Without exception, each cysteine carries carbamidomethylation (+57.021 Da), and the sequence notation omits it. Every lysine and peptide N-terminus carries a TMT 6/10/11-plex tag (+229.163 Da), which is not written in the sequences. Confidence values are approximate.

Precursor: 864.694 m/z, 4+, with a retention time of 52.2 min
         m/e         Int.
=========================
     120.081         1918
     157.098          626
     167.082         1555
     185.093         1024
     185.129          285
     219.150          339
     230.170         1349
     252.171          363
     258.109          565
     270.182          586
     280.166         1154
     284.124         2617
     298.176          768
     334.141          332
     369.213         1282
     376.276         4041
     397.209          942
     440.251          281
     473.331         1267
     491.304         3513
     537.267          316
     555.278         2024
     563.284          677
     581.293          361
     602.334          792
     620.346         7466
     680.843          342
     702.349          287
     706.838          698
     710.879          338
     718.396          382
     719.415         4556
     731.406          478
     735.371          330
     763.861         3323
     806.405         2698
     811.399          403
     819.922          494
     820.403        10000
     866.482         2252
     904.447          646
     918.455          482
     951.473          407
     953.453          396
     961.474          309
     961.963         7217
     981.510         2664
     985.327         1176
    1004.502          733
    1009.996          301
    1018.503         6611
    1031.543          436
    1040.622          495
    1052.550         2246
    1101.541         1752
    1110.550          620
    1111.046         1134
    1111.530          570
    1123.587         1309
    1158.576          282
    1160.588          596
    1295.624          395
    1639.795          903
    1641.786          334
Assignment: SQCLAEIEHDNIPADLPSIAADFVEDK
Match confidence: 99%
Runners-up: nothing close
Mods: only the fixed ones | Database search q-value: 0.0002 | Source protein: Albumin (Alb, P02770) | Position in protein: 311-337 | Organism: Rattus norvegicus | Precursor neutral mass: 3454.747 Da
Annotation:
- 120.081: imm. F
- 157.098: internal PS-28
- 167.082: internal PS-18
- 185.093: internal PS
- 185.129: internal LA
- 230.170: cleaved tag
- 258.109: internal AAD
- 280.166: internal LPS-18
- 284.124: internal PAD
- 298.176: internal LPS
- 334.141: internal ADF
- 369.213: internal PSIA
- 376.276: y1
- 397.209: internal IPAD
- 440.251: internal PSIAA
- 491.304: y2
- 555.278: internal PSIAAD
- 581.293: internal PADLPS
- 602.334: y3-18
- 620.346: y3
- 706.838: b10^2+
- 710.879: y11^2+
- 719.415: y4
- 763.861: b11^2+
- 811.399: b12-18^2+
- 820.403: b12^2+
- 866.482: y5
- 904.447: b14^2+
- 918.455: b6
- 953.453: b15-17^2+
- 961.963: b15^2+
- 981.510: y6
- 1004.502: y25^3+
- 1009.996: b16-17^2+
- 1018.503: b16^2+
- 1031.543: b7
- 1052.550: y7
- 1101.541: b18-18^2+
- 1110.550: b18^2+
- 1111.046: b18^2+ iso1
- 1123.587: y8
- 1158.576: b19-17^2+
- 1160.588: b8
- 1639.795: b12

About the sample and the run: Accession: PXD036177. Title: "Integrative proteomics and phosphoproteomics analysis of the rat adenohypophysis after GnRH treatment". The biological source of the sample is Rattus norvegicus. Experimental condition: material: adenohypophysis; multiplexed conditions: negative control and GnRH (gonadorelin) treated. Digestion protease: trypsin. Acquired on Q Exactive HF with HCD.